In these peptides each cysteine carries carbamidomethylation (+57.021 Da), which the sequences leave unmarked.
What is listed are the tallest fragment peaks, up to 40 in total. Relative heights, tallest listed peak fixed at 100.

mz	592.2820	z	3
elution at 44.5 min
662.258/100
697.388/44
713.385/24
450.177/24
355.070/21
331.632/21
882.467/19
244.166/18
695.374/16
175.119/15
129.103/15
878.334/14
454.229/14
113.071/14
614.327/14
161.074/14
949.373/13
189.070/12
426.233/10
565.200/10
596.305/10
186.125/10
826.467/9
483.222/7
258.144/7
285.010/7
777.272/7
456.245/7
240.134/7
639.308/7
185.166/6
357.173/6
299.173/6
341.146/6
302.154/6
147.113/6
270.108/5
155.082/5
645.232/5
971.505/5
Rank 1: EKGADLVIATDPDCDR, 0.99
Modified residues: only the fixed ones | Error: +2.2 ppm | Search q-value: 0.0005 | From protein: Phosphoglucomutase (pgm, Q186D0) | Position in protein: 293-308 | Protein's organism: Clostridioides difficile | Stretches of unproven order: E1-K2, G3-V7, T10-D11, C14-D15
Marked peaks:
| m/z | ion |
|---|---|
| 662.258 | y5 |
| 713.385 | b7 |
| 450.177 | y3 |
| 331.632 | y5^2 |
| 695.374 | b7-H2O |
| 175.119 | y1 |
| 878.334 | y7 |
| 949.373 | y8 |
| 565.200 | y4 |
| 596.305 | b6-H2O |
| 186.125 | internal KG |
| 826.467 | b8 |
| 483.222 | b5-H2O |
| 258.144 | b2 |
| 240.134 | b2-H2O |
| 645.232 | y5-NH3 |

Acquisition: The analysed material came from Clostridioides difficile 630. Recorded for this sample: strain: 630; material: spores; extract: total spore proteins, urea 8 M. The digestion used trypsin. Acquisition details: instrument Q Exactive HF, fragmentation HCD.